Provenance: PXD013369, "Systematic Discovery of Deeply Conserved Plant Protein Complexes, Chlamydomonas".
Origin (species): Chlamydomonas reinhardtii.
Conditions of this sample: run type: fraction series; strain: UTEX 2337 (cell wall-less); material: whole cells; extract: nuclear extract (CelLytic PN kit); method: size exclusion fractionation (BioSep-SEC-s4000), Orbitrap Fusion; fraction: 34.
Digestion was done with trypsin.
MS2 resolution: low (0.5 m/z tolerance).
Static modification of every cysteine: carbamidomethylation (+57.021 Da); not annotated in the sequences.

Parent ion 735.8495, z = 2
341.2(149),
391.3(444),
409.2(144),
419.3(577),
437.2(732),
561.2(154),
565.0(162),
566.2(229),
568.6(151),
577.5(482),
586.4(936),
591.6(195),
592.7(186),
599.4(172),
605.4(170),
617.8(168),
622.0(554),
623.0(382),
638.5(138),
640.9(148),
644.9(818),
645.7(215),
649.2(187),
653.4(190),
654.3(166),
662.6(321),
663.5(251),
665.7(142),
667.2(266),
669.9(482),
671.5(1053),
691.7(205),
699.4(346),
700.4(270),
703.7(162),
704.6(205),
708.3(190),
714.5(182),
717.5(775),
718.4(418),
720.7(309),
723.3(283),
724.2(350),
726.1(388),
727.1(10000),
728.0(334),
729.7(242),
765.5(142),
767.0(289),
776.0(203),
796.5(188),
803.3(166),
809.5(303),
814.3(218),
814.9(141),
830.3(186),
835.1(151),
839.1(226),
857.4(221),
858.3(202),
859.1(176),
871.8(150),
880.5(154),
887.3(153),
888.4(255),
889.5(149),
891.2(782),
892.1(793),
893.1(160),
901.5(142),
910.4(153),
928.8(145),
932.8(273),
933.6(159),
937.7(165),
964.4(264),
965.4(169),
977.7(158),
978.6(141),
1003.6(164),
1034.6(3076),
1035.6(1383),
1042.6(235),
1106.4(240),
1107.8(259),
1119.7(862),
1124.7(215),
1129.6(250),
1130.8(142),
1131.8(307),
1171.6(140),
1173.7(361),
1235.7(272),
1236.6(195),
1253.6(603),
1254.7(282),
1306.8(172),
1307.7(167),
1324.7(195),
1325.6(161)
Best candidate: EGIHPQWFEEAK 0.99
Precursor error: -6.4 ppm | Bonds covered: 6 of 11 | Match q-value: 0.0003 | Protein: 50S ribosomal protein L31 (CHLRE_08g365400v5, A8J3Z3) | Stretches of unproven order: G2-I3, P5-Q6, W7-E9, A11-K12
Interpreted peaks: 727.1 = parent-H2O^2 | 1034.6 = y8 | 1035.6 = y8 iso1 | 671.5 = y11^2 | 586.4 = y9^2 | 437.2 = b4 | 1253.6 = b10 | 419.3 = b4-H2O | 809.5 = y6 | 1254.7 = b10 iso1 | 1235.7 = b10-H2O | 1106.4 = b9-H2O | 1124.7 = b9